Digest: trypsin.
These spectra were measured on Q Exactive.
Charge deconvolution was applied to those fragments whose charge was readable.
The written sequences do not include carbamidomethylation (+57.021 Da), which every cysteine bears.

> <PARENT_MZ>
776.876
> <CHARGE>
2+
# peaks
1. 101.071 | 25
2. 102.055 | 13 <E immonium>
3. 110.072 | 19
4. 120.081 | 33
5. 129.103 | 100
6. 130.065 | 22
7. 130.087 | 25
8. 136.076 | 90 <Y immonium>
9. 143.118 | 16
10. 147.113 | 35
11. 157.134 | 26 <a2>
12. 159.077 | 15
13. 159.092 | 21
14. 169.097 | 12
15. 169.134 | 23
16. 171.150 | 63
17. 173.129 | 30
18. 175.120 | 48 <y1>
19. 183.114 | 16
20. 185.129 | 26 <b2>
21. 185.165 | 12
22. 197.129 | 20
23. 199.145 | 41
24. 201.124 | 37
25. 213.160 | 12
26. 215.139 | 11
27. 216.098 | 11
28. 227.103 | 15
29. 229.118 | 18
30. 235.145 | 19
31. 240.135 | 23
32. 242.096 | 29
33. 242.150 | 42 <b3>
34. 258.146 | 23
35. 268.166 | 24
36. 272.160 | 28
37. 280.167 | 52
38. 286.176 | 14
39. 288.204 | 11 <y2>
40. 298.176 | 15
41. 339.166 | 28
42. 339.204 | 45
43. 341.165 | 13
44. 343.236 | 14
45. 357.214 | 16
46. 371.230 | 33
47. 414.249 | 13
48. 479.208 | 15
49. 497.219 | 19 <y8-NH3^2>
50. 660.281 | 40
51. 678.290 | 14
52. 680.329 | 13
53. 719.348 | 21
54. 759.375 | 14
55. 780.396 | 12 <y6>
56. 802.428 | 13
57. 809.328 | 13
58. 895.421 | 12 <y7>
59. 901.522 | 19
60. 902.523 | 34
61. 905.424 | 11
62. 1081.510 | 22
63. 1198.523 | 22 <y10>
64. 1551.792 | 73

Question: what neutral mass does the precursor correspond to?
1551.737 Da, i.e. (m/z − 1.00728) × 2.

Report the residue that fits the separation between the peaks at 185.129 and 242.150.
Peak-to-peak difference 57.021; matches glycine (G), residue mass 57.021.

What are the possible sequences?
1. ALGLSTDDAYEELR | 99%

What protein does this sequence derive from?
Protein TASOR (TASOR, Q9UK61), residues 796 to 809.

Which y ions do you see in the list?
y1, y2, y6, y7 and y10.

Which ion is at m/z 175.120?
m/z 175.120 is identified as y1, representing the last residue (R), charge 1+.